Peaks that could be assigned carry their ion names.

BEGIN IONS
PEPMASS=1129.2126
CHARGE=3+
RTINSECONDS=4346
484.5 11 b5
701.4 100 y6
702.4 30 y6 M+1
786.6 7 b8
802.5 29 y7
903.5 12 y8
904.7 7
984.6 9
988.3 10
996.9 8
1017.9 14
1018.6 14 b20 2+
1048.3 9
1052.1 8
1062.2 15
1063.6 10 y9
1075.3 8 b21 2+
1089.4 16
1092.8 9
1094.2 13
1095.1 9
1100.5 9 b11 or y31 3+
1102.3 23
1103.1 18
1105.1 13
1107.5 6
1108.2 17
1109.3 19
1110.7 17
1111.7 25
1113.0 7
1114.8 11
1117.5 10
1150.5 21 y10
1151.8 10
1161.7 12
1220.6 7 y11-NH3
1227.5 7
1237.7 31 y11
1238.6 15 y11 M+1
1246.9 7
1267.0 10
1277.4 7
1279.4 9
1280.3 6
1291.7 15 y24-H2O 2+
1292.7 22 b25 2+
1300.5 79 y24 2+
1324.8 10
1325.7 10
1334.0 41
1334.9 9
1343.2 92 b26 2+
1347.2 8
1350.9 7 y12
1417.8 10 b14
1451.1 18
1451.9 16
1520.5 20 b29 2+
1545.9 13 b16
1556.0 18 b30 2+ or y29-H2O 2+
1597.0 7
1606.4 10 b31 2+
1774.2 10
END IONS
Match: SAVLISSKPGC[+57.0215]FVAGADIN[+0.9840]M[+15.9949]LSSC[+57.0215]TTPQEATR
Probability correct: 60%
Alternatives: SAVLISSKP[+15.9949]GC[+57.0215]FVAGADIN[+0.9840]MLSSC[+57.0215]TTPQEATR, probability 20%; SAVLISSKPGC[+57.0215]FVAGADINM[+15.9949]LSSC[+57.0215]TTPQEATR picked at isotope +1, probability 10%
From protein: Trifunctional enzyme subunit alpha, mitochondrial (Hadha, Q8BMS1) | Species: Mus musculus

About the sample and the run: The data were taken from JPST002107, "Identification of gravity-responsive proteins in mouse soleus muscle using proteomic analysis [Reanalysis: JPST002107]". Sample: Mus musculus. Proteins were digested with trypsin. Instrument used: LTQ Orbitrap Elite. Fragmentation used: CID. Low-resolution MS/MS; allow 0.5 m/z on fragment masses.